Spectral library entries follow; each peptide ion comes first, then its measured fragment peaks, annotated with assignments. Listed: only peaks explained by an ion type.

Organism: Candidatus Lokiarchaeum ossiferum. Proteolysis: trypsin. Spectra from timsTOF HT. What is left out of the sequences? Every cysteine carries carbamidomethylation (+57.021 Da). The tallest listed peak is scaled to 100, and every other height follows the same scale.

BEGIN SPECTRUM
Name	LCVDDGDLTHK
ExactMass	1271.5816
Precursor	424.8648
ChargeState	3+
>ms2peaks
• (367.214 : 24) (y3-H2O)
• (480.290 : 4) (y4-H2O)
• (498.306 : 53) (y4)
• (500.243 : 26) (y9²⁺)
• (580.262 : 27) (y10²⁺)
• (603.247 : 12) (b5)
• (613.331 : 7) (y5)
• (670.348 : 35) (y6)
• (785.376 : 6) (y7)
• (882.396 : 30) (y8-H2O)
• (900.402 : 100) (y8)
• (999.485 : 6) (y9)
END SPECTRUM
Est. probability: 99%

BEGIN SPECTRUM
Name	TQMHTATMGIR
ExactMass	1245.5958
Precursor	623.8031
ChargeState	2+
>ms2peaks
• (230.114 : 49) (b2)
• (476.267 : 25) (y4)
• (500.736 : 41) (y9-NH3²⁺)
• (509.250 : 35) (y9²⁺)
• (509.752 : 42) (y9²⁺ 13C)
• (528.239 : 18) (b10-NH3²⁺)
• (559.297 : 22) (y5-H2O)
• (614.796 : 46) (p-H2O²⁺)
• (615.288 : 29) (p-NH3²⁺)
• (648.347 : 26) (y6)
• (749.399 : 100) (y7)
• (886.469 : 19) (y8)
• (941.414 : 17) (b9-H2O)
• (1000.468 : 26) (y9-NH3)
• (1017.482 : 16) (y9)
END SPECTRUM
Est. probability: 95%

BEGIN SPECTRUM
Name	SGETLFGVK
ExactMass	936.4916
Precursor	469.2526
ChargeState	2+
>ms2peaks
• (246.109 : 7) (a3)
• (256.092 : 4) (b3-H2O)
• (274.100 : 4) (b3)
• (303.198 : 23) (y3)
• (357.140 : 6) (b4-H2O)
• (416.730 : 23) (y8-H2O²⁺)
• (419.225 : 5) (TLFG internal)
• (450.268 : 36) (y4)
• (460.245 : 7) (p-H2O²⁺)
• (488.236 : 7) (b5)
• (563.356 : 33) (y5)
• (646.390 : 5) (y6-H2O)
• (664.404 : 100) (y6)
• (674.309 : 3) (b7-H2O)
• (773.374 : 3) (b8-H2O)
• (776.413 : 4) (y7-NH3)
• (793.444 : 62) (y7)
• (832.447 : 6) (y8-H2O)
• (850.466 : 41) (y8)
END SPECTRUM
Est. probability: 99%